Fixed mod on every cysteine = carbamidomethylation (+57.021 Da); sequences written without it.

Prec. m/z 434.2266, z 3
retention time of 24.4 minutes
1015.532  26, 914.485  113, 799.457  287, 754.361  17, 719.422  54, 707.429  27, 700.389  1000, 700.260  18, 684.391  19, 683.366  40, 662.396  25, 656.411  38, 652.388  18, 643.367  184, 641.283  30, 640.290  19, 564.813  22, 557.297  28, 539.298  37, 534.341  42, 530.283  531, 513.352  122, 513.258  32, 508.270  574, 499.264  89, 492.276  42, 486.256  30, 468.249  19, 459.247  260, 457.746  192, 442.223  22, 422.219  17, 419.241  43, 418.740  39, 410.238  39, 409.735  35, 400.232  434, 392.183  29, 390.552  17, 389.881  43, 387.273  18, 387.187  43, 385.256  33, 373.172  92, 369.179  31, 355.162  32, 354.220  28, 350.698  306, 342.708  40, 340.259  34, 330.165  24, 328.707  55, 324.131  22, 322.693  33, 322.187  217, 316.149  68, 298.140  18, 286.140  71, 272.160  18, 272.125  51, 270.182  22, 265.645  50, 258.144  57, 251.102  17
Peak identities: 700.39 y6, 508.27 y9++, 530.28 y4, 400.23 y7++, 350.70 y6++, 799.46 y7, 459.25 y3, 322.19 y2, 457.75 y8++, 643.37 y5, 914.49 y8, 373.17 int. TDVG, 499.26 y9-H2O++, 286.14 b3, 316.15 int. TDV, 258.14 a3, 272.13 int. DVG, 265.65 y4++, 387.19 b4, 683.37 y6-NH3, 513.26 y4-NH3, 369.18 b4-H2O, 1015.53 y9, 330.17 int. ITD, 270.18 int. VGL, 564.81 y10++, 442.22 y3-NH3, 640.29 b7-H2O, 272.16 int. GIT, 298.14 int. TDV-H2O
Match: DGITDVGLAHFR
Confidence: 0.99
Mods: none | Molecular formula: C57H89N17O18 | Theoretical neutral mass: 1299.6571 Da | Mass error: +0.6 ppm | Bond coverage: 9 of 11 | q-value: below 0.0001 | Protein match: Restriction/modification enzyme (MXAN_1808, Q1DBB9) | Precursor neutral mass: 1299.658 Da | Residues the ladder does not order: D1-G2, F11-R12

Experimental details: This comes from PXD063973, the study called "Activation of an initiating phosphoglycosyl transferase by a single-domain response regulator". The sample under study is from Myxococcus xanthus DK 1622. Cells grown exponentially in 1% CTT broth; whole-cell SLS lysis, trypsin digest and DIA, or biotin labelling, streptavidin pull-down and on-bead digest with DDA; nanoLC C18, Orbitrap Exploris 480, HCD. Sample conditions: strain: DK1622 background; material: cells. The protease here was trypsin. Acquisition: HCD on Orbitrap Exploris 480.